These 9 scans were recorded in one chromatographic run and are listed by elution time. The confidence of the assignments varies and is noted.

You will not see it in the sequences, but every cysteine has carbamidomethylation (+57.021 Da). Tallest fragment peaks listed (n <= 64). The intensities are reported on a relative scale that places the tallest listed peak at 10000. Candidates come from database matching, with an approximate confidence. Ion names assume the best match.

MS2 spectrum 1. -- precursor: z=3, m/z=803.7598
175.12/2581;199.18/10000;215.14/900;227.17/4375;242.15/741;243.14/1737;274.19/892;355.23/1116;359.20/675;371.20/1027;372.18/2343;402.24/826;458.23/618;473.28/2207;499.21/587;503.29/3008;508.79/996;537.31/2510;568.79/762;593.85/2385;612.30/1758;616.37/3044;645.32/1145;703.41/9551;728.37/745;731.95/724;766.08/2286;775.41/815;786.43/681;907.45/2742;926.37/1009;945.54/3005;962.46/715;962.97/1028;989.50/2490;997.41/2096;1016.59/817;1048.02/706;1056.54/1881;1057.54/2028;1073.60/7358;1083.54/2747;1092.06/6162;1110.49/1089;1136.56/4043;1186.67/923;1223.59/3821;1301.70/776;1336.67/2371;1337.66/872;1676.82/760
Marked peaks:
175.12	y1
274.19	y2
402.24	y3
503.29	y4
616.37	y5
703.41	y6
945.54	y7
473.28	y7(2+)
1016.59	y8
508.79	y8(2+)
1073.60	y9
537.31	y9(2+)
1186.67	y10
593.85	y10(2+)
1301.70	y11
1676.82	y14
907.45	y15(2+)
1056.54	y18(2+)
1092.06	y19(2+)
728.37	y19(3+)
227.17	b2
355.23	b4
1223.59	b11
612.30	b11(2+)
1336.67	b12
962.46	y16-H2O(2+)
962.97	y16-NH3(2+)
1048.02	y18-NH3(2+)
1083.54	y19-NH3(2+)
199.18	a2
215.14	internal-LT
242.15	internal-IQ
371.20	internal-GAK[GG]
458.23	internal-GAK[GG]S
Candidate: LIAGIQHSCQDIGAK[GG]SLTQVR
Conf.: secure, 99%

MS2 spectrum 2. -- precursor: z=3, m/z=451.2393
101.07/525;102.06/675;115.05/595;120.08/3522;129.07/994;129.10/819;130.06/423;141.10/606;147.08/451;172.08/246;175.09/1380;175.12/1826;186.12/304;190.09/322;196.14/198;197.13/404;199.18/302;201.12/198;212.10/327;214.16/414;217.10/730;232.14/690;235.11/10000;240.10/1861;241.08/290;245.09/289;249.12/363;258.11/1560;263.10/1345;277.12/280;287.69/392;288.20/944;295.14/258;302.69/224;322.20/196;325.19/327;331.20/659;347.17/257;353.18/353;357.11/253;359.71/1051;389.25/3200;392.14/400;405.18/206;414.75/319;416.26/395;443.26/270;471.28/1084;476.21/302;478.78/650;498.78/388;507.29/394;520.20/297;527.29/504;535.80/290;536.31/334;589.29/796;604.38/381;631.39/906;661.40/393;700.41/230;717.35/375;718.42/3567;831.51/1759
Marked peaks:
175.12	y1
288.20	y2
389.25	y3
631.39	y4
718.42	y5
359.71	y5(2+)
831.51	y6
416.26	y6(2+)
263.10	b2
392.14	b3
520.20	b4
186.12	y3-H2O(2+)
700.41	y5-H2O
471.28	y7-H2O(2+)
535.80	y8-H2O(2+)
245.09	b2-H2O
235.11	a2
201.12	internal-IS
240.10	internal-EQ-H2O
249.12	internal-FE-CO
258.11	internal-EQ
277.12	internal-FE
405.18	internal-FEQ
443.26	internal-ISK[GG]
101.07	imm. Q
102.06	imm. E
120.08	imm. F
536.31	y8-H2O(2+) 13C
Candidate: DFEQISK[GG]TIR via the M+1 peak
Conf.: secure, 99%

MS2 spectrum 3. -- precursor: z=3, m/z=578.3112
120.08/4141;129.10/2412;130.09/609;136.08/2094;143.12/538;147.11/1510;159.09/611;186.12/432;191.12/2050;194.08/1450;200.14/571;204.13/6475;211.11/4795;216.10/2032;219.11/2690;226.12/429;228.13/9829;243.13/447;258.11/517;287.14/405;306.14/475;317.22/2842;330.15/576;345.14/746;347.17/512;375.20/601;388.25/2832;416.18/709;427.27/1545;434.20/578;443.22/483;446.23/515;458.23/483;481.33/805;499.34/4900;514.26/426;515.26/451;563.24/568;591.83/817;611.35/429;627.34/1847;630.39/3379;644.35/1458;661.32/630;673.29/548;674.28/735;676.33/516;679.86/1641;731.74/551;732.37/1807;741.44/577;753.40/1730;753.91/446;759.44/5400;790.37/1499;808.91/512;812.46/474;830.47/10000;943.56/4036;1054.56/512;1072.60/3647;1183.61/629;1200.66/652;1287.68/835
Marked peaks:
147.11	y1
204.13	y2
317.22	y3
388.25	y4
630.39	y5
759.44	y6
830.47	y7
943.56	y8
1072.60	y9
1200.66	y10
1287.68	y11
644.35	y11(2+)
679.86	y12(2+)
753.40	y13(2+)
228.13	b2
375.20	b3
446.23	b4
661.32	b6
790.37	b7
129.10	y1-H2O
130.09	y1-NH3
186.12	y2-H2O
741.44	y6-H2O
812.46	y7-H2O
591.83	y10-H2O(2+)
808.91	y14-NH3(2+)
211.11	b2-NH3
515.26	b5-H2O
200.14	a2
191.12	internal-FA-CO
216.10	internal-SQ
219.11	internal-FA
243.13	internal-EL
258.11	internal-QE
287.14	internal-ASQ
306.14	internal-FAS
345.14	internal-SQE
347.17	internal-QFA
427.27	internal-K[GG]AL
434.20	internal-QFAS
443.22	internal-AEK[GG]
458.23	internal-SQEL
514.26	internal-AEK[GG]A
120.08	imm. F
Candidate: VQFASQELAEK[GG]ALGK
Conf.: secure, 99%

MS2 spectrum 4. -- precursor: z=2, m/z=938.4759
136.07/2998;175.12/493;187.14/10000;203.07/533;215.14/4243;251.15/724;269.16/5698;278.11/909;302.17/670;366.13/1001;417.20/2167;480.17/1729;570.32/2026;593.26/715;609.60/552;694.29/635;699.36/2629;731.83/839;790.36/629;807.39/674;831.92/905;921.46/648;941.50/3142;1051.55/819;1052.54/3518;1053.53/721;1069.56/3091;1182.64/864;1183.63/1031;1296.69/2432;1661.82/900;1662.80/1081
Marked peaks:
269.16	y2
570.32	y5
699.36	y6
941.50	y7
1069.56	y8
1182.64	y9
1296.69	y10
1661.82	y13
215.14	b2
302.17	b3
417.20	b4
694.29	b6
807.39	b7
251.15	y2-H2O
1051.55	y8-H2O
1052.54	y8-NH3
790.36	b7-NH3
187.14	a2
203.07	internal-SD
278.11	internal-YN
366.13	internal-SDY
480.17	internal-SDYN
136.07	imm. Y
1183.63	y9 13C
Candidate: TLSDYNIQK[GG]ESTLHL
Conf.: secure, 99%

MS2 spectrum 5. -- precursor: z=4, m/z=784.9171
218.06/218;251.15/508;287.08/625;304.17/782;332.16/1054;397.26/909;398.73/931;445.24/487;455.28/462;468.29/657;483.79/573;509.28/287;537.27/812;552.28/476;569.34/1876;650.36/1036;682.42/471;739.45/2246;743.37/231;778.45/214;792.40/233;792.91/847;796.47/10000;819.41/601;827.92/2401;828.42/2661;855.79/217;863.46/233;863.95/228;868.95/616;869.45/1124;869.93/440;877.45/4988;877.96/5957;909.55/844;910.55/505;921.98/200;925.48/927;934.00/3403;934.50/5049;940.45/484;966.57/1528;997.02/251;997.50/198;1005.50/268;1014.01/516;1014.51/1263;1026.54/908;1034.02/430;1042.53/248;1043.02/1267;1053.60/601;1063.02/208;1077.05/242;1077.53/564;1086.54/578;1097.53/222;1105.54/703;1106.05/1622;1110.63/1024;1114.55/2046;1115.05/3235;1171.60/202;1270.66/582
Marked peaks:
397.26	y3
468.29	y4
569.34	y5
682.42	y6
739.45	y7
796.47	y8
398.73	y8(2+)
909.55	y9
455.28	y9(2+)
966.57	y10
483.79	y10(2+)
1053.60	y11
1110.63	y12
1270.66	y13
332.16	b2
445.24	b3
940.45	b7
792.40	b12(2+)
827.92	b13(2+)
552.28	b13(3+)
877.45	b14(2+)
934.00	b15(2+)
1014.01	b16(2+)
1114.55	b19(2+)
743.37	b19(3+)
778.45	y8-H2O
819.41	b13-NH3(2+)
868.95	b14-NH3(2+)
925.48	b15-NH3(2+)
1005.50	b16-NH3(2+)
1034.02	b17-NH3(2+)
1077.53	b18-NH3(2+)
1105.54	b19-H2O(2+)
304.17	a2
218.06	internal-CG
251.15	internal-HL
828.42	b13(2+) 13C
869.45	b14-NH3(2+) 13C
877.96	b14(2+) 13C
934.50	b15(2+) 13C
1106.05	b19-H2O(2+) 13C
1115.05	b19(2+) 13C
Candidate: W[Dioxidation]LLQHTEYRPQVAVICGSGLGGLTAHLK
Conf.: probable, 85%

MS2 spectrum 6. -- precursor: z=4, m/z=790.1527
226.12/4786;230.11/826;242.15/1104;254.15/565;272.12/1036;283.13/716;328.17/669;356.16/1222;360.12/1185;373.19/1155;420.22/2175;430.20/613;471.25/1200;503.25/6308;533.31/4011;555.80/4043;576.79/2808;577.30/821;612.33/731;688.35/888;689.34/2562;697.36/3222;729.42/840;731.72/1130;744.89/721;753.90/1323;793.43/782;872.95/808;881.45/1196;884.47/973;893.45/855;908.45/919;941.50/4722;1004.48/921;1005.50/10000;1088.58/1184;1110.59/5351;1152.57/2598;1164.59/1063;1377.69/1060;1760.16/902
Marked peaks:
420.22	y4
533.31	y5
793.43	y7
908.45	y8
1005.50	y9
503.25	y9(2+)
1152.57	y10
576.79	y10(2+)
1377.69	y12
689.34	y12(2+)
1164.59	b10
697.36	b12(2+)
753.90	b13(2+)
729.42	y7-CH4SO
471.25	y9-CH4SO(2+)
1088.58	y10-CH4SO
254.15	b3-H2O
688.35	b12-H2O(2+)
744.89	b13-H2O(2+)
881.45	b16-H2O(2+)
226.12	internal-PQ
230.11	internal-TQ
242.15	internal-QI
360.12	internal-PDM[Oxidation]
373.19	internal-PQF
Candidate: GTLK[GG]GHNGWVTQIATTPQFPDM[Oxidation]ILSASR via the M+1 peak
Conf.: probable, 90%

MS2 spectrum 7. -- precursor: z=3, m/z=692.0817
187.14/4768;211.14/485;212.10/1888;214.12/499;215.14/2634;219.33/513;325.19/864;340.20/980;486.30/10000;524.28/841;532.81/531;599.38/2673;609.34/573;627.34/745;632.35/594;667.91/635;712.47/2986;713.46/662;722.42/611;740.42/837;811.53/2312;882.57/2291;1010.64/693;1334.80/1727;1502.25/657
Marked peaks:
486.30	y3
599.38	y4
712.47	y5
811.53	y6
882.57	y7
1010.64	y8
1334.80	y11
667.91	y11(2+)
215.14	b2
627.34	b7
740.42	b8
609.34	b7-H2O
722.42	b8-H2O
187.14	a2
211.14	internal-LP
212.10	internal-PN
214.12	internal-GGV
325.19	internal-LPN
340.20	internal-PK[GG]
524.28	internal-PNIQA
Candidate: TIAQGGVLPNIQAVLLPK[GG]K
Conf.: secure, 99%

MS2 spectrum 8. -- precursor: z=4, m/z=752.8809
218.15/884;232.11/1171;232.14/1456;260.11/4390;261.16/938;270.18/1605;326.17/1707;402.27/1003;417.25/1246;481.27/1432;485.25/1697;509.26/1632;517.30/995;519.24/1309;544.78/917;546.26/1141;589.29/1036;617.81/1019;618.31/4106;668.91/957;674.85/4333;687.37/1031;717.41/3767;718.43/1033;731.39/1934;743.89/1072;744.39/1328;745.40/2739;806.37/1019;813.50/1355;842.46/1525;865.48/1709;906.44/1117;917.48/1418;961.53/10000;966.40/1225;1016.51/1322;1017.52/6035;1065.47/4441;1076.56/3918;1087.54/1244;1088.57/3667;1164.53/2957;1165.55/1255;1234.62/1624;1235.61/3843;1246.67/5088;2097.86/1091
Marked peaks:
218.15	y2
402.27	y4
517.30	y5
717.41	y7
961.53	y9
481.27	y9(2+)
1076.56	y10
1246.67	y12
260.11	b2
966.40	b9
1065.47	b10
1164.53	b11
232.11	a2
326.17	internal-IDP
Candidate: VCGDSDKGFVVIN[Deamidated]QK[GG]GIDPFSLDALAK
Conf.: favoured, 75%
Other candidates: VCGDSDKGFVVINQ[Deamidated]K[GG]GIDPFSLDALAK - outside chance, 15%

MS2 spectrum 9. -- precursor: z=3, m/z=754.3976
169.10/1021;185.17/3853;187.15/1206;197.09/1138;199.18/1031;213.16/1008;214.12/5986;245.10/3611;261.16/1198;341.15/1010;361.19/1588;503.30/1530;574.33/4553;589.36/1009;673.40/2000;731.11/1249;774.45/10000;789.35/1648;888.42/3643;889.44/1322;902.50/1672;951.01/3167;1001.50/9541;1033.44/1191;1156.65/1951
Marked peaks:
261.16	y2
503.30	y3
574.33	y4
673.40	y5
774.45	y6
902.50	y7
213.16	b2
888.42	b7
1001.50	b8
185.17	a2
245.10	internal-PM[Oxidation]
Candidate: VLDFEHFLPM[Oxidation]LQTVAK[GG]NK via the M+1 peak
Conf.: secure, 98%

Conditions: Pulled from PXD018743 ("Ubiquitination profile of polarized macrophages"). Taxon: Mus musculus. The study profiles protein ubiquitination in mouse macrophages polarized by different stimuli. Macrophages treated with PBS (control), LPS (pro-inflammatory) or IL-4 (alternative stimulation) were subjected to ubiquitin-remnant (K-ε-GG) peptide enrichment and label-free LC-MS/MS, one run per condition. Protein cleavage by trypsin. Fragmentation was carried out by HCD, with Q Exactive as the instrument.